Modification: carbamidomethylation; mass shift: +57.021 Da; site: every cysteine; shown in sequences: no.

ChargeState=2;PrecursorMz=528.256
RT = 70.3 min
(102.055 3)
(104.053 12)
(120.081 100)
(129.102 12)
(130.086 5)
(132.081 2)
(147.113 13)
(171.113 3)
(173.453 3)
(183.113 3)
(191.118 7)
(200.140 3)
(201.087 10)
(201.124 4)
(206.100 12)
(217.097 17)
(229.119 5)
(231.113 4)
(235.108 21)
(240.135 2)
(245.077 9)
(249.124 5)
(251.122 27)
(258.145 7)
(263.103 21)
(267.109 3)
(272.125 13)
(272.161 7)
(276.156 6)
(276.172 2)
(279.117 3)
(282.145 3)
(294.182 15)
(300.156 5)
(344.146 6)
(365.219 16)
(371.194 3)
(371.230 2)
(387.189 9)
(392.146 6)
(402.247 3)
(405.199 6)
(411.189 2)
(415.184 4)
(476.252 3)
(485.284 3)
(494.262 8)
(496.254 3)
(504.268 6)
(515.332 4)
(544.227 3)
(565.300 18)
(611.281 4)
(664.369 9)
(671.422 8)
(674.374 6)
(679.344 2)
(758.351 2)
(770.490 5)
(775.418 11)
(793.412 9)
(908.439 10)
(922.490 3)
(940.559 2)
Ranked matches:
- FDEVAEAFK: 0.99
Modified residues: none; Monoisotopic mass: 1054.4971 Da; Explained intensity: 62%; Backbone bonds with an ion: 8 of 8; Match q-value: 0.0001; Protein's organism: Fusobacterium nucleatum
Peak assignments: immonium F = 120.081 | a2 = 235.108 | b2 = 263.103 | y5 = 565.300 | y3 = 365.219 | y2 = 294.182 | internal-AEA = 272.125 | y1 = 147.113 | y1-H2O = 129.102 | internal-AE = 201.087 | y8 = 908.439 | internal-DE = 245.077 | y6 = 664.369 | y7 = 793.412 | y4 = 494.262 | b3 = 392.146 | internal-DEV = 344.146 | internal-EVA = 300.156 | y1-NH3 = 130.086 | internal-EV = 229.119 | internal-EV-CO = 201.124 | internal-DEVA = 415.184 | immonium E = 102.055 | internal-VAEA = 371.194 | y4-H2O = 476.252 | internal-EVA-H2O = 282.145 | internal-VA = 171.113 | y2-H2O = 276.172

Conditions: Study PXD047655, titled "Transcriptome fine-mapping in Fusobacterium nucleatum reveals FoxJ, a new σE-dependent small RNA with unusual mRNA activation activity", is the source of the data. The sample originates from Fusobacterium nucleatum subsp. nucleatum ATCC 23726. Experimental condition: strain: ATCC 23726; material: cells; genome: NZ_CP028109.1. Proteolytic enzyme: trypsin. The instrument was Orbitrap Fusion, and the fragmentation method was HCD.